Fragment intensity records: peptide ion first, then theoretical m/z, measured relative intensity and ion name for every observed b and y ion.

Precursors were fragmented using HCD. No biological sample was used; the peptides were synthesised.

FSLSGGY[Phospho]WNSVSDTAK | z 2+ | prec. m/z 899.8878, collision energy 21
147.11;13 <y1>
235.11;10 <b2>
319.20;11 <y3>
348.19;4 <b3>
434.22;9 <y4>
435.22;34 <b4>
492.25;4 <b5>
521.26;62 <y5>
620.33;12 <y6>
682.78;11 <y12²⁺>
707.36;23 <y7>
726.30;89 <y13²⁺>
782.84;100 <y14²⁺>
792.30;21 <b7>
821.40;28 <y8>
826.35;27 <y15²⁺>
978.38;12 <b8>
1007.48;42 <y9>
1092.42;10 <b9>
1250.51;16 <y10>
1278.52;17 <b11>
1307.53;29 <y11>
1364.55;68 <y12>
1365.55;30 <b12>
1451.58;48 <y13>

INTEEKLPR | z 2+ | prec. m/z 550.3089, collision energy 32
175.12;8 <y1>
228.13;40 <b2>
272.17;40 <y2>
321.70;2 <y5²⁺>
329.18;11 <b3>
385.26;27 <y3>
436.75;56 <y7²⁺>
458.22;3 <b4>
493.77;100 <y8²⁺>
513.35;32 <y4>
587.27;4 <b5>
642.39;47 <y5>
715.36;4 <b6>
771.44;39 <y6>
828.45;8 <b7>
872.48;85 <y7>
986.53;30 <y8>

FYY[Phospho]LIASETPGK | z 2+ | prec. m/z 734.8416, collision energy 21
147.11;2 <y1>
204.13;4 <y2>
301.19;82 <y3>
311.14;22 <b2>
402.23;27 <y4>
531.28;14 <y5>
554.17;37 <b3>
579.78;1 <y10²⁺>
618.31;59 <y6>
661.31;18 <y11²⁺>
667.25;54 <b4>
689.35;100 <y7>
780.34;53 <b5>
802.43;36 <y8>
851.37;37 <b6>
915.51;26 <y9>
938.41;7 <b7>
1067.45;9 <b8>
1158.54;49 <y10>
1168.50;31 <b9>
1321.61;1 <y11>
1322.57;2 <b11>

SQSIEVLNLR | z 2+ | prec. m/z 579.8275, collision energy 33
175.12;7 <y1>
216.10;61 <b2>
288.20;4 <y2>
303.13;18 <b3>
402.25;11 <y3>
515.33;23 <y4>
545.26;1 <b5>
614.40;31 <y5>
743.44;66 <y6>
856.53;28 <y7>
943.56;100 <y8>

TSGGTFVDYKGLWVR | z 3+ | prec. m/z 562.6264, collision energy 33
175.12;19 <y1>
189.09;47 <b2>
274.19;7 <y2>
303.13;7 <b4>
379.74;10 <y6²⁺>
460.27;20 <y3>
461.27;28 <y7²⁺>
518.78;14 <y8²⁺>
568.32;24 <y9²⁺>
573.35;9 <y4>
630.37;100 <y5>
641.85;37 <y10²⁺>
650.31;1 <b7>
692.37;15 <y11²⁺>
720.89;22 <y12²⁺>
749.40;89 <y13²⁺>
758.47;36 <y6>
792.91;41 <y14²⁺>
921.53;43 <y7>
1036.56;75 <y8>
1135.63;34 <y9>
1282.69;9 <y10>

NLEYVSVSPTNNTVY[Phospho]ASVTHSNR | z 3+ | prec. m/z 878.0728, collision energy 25
175.12;1 <y1>
228.13;32 <b2>
357.18;28 <b3>
376.19;3 <y3>
513.25;2 <y4>
520.24;24 <b4>
557.74;2 <y9²⁺>
607.27;2 <y10²⁺>
614.30;7 <y5>
619.31;16 <b5>
706.34;6 <b6>
713.37;2 <y6>
714.82;1 <y12²⁺>
771.84;2 <y13²⁺>
800.40;3 <y7>
805.41;2 <b7>
822.36;5 <y14²⁺>
870.89;63 <y15²⁺>
892.44;3 <b8>
914.40;100 <y16²⁺>
963.94;25 <y17²⁺>
1007.45;99 <y18²⁺>
1056.99;47 <y19²⁺>
1138.52;39 <y20²⁺>
1203.04;17 <y21²⁺>
1213.54;2 <y10>
1314.58;2 <y11>

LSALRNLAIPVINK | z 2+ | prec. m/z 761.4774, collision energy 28
147.11;9 <y1>
261.16;40 <y2>
374.24;23 <y3>
420.26;2 <b8²⁺>
473.31;1 <y4>
476.80;6 <b9²⁺>
525.33;10 <b10²⁺>
541.35;2 <b5>
570.36;70 <y5>
574.86;6 <b11²⁺>
631.40;2 <b12²⁺>
661.42;2 <y12²⁺>
683.45;5 <y6>
704.94;2 <y13²⁺>
754.48;2 <y7>
768.47;3 <b7>
839.51;13 <b8>
952.59;100 <b9>
981.61;1 <y9>
1148.71;28 <b11>
1261.80;22 <b12>
1375.84;7 <b13>

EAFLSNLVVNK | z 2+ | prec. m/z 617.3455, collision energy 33
147.11;11 <y1>
201.09;43 <b2>
261.16;45 <y2>
348.16;23 <b3>
360.22;46 <y3>
459.29;22 <y4>
461.24;2 <b4>
572.38;10 <y5>
686.42;23 <y6>
773.45;100 <y7>
775.40;3 <b7>
886.54;38 <y8>
1033.60;17 <y9>
1104.64;3 <y10>

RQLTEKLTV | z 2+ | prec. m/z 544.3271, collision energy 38
118.09;6 <y1>
219.13;51 <y2>
285.17;6 <b2>
332.22;1 <y3>
378.72;4 <b6²⁺>
398.25;13 <b3>
435.26;47 <b7²⁺>
460.31;2 <y4>
485.79;13 <b8²⁺>
499.30;22 <b4>
628.34;100 <b5>
756.44;94 <b6>
869.52;15 <b7>

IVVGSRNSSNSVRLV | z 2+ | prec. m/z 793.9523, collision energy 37
213.16;100 <b2>
231.17;15 <y2>
312.23;8 <b3>
387.27;15 <y3>
486.34;14 <y4>
551.29;8 <b11²⁺>
573.37;6 <y5>
612.38;9 <b6>
638.34;9 <y12²⁺>
678.87;84 <b13²⁺>
687.41;7 <y6>
687.88;62 <y13²⁺>
726.43;7 <b7>
735.41;16 <b14²⁺>
737.41;8 <y14²⁺>
774.45;15 <y7>
861.48;18 <y8>
975.52;40 <y9>
1014.53;14 <b10>
1101.56;12 <b11>
1200.63;7 <b12>
1218.65;8 <y11>

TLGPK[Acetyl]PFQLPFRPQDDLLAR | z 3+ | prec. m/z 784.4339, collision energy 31
175.12;3 <y1>
215.14;3 <b2>
272.16;2 <b3>
472.32;4 <y4>
587.35;5 <y5>
664.36;8 <y11²⁺>
720.90;5 <y12²⁺>
784.93;6 <y13²⁺>
858.47;5 <y14²⁺>
906.99;100 <y15²⁺>
927.49;2 <y8>
992.04;6 <y16²⁺>
1040.57;8 <y17²⁺>
1069.08;20 <y18²⁺>

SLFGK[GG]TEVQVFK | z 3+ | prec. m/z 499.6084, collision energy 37
147.11;46 <y1>
201.12;55 <b2>
261.16;3 <y4²⁺>
294.18;90 <y2>
348.19;3 <b3>
374.70;4 <b6²⁺>
393.25;42 <y3>
521.31;32 <y4>
546.81;15 <y8²⁺>
575.32;4 <y9²⁺>
620.38;41 <y5>
648.85;6 <y10²⁺>
748.40;3 <b6>
749.42;40 <y6>
850.47;100 <y7>
1092.60;7 <y8>
1149.63;8 <y9>